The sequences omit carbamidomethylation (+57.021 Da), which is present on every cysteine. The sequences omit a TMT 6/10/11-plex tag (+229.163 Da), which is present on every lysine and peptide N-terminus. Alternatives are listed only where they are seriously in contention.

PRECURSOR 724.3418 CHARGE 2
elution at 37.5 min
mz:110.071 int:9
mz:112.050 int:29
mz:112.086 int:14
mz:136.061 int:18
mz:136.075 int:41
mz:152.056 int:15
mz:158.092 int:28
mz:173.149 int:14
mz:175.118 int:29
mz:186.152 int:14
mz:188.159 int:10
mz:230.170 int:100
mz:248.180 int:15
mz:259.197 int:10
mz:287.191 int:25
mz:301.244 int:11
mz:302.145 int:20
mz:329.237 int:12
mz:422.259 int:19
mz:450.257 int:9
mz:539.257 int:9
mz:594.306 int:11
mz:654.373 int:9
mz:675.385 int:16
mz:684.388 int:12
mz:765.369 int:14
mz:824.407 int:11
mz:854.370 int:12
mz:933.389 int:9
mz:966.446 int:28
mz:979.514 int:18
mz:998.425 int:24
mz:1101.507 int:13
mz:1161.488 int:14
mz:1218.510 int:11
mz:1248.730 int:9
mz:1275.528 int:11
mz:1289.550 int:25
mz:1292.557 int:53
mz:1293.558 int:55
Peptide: GYGSGGGSGGYGSR [almost certain, 99%]
Elemental formula: C57[13C]4H91N18[15N]O22
Precursor error: -0.0 ppm
Explained intensity: 51%
From protein: Heterogeneous nuclear ribonucleoprotein A3 (HNRNPA3, P51991)
Taxon: Homo sapiens
Neutral mass: 1446.669 Da
Order taken from the database: G3-S4, S8-G9, Y11-S13
What each peak is: 230.17 cleaved tag, 136.08 immonium Y, 175.12 y1, 158.09 y1-NH3, 966.45 b10, 287.19 b1, 998.43 y12, 302.15 y3-NH3, 422.26 a2, 765.37 b7, 112.09 immonium R-NH3, 1161.49 y13, 854.37 y10, 594.31 b4, 259.20 a1, 450.26 b2, 539.26 y5

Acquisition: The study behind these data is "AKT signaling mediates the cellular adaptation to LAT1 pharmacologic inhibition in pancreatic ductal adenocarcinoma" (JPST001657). Sample: Homo sapiens. Digestion protease: trypsin. Instrument | Q Exactive.